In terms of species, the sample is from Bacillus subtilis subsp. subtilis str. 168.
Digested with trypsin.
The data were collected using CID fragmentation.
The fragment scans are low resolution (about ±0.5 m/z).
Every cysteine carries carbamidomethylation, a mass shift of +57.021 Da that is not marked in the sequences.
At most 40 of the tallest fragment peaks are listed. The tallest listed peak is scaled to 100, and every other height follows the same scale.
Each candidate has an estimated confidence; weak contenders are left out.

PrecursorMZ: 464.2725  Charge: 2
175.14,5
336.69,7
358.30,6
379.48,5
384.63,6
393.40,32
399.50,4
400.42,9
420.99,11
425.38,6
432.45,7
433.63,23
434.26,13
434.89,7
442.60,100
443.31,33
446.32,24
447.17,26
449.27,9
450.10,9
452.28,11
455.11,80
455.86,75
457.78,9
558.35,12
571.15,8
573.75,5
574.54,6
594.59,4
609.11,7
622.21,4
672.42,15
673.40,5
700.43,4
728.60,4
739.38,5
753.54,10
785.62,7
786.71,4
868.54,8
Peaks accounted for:
175.14,y(1)
728.60,y(7)
785.62,y(8)
393.40,y(8) 2+
753.54,b(8)
786.71,y(8) isotope
Leading candidate: [Carbamyl]-VGAIAANIR
Probability correct: 90%
Chemical formula: C39H70N14O12
Calculated mass: 926.5298 Da
Mass error: +0.7 ppm
Intensity explained: 10%
Backbone bonds with an ion: 3 of 8
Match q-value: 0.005
Organism: Bacillus subtilis
Precursor neutral mass: 926.530 Da
Order not shown by the fragments: A3-I8